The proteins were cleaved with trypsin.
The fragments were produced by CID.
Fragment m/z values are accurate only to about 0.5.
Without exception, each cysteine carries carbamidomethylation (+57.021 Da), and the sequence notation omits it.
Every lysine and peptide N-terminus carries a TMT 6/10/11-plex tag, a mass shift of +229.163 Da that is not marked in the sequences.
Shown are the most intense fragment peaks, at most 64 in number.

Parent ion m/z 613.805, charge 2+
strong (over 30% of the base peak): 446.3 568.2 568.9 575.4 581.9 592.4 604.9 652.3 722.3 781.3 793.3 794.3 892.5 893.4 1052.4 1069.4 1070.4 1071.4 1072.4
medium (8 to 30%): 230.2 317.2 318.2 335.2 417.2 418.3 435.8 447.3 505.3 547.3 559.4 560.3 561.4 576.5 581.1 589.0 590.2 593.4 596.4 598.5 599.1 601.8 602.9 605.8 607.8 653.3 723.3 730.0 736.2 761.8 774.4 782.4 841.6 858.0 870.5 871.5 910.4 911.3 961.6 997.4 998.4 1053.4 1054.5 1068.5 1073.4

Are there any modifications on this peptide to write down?
No, there is none to report.

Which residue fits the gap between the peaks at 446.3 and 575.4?
Between the peaks lies a gap of 129.1, matching glutamate (E), for which the residue mass is 129.0.

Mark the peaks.
| m/z | ion |
|---|---|
| 317.2 | b1 |
| 335.2 | y2 |
| 417.2 | y3-17 |
| 446.3 | b2 |
| 447.3 | b2 M+1 |
| 505.3 | y4 |
| 547.3 | a3 |
| 575.4 | b3 |
| 576.5 | b3 M+1 |
| 604.9 | precursor-18(2+) |
| 652.3 | y5 |
| 653.3 | y5 M+1 |
| 722.3 | b4 |
| 723.3 | b4 M+1 |
| 781.3 | y6 |
| 782.4 | y6 M+1 |
| 793.3 | b5 |
| 794.3 | b5 M+1 |
| 892.5 | b6 |
| 893.4 | b6 M+1 |
| 910.4 | y7 |
| 911.3 | y7 M+1 |
| 1052.4 | b7 |
| 1053.4 | b7 M+1 |

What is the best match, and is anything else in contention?
SEEFAVCR (very high)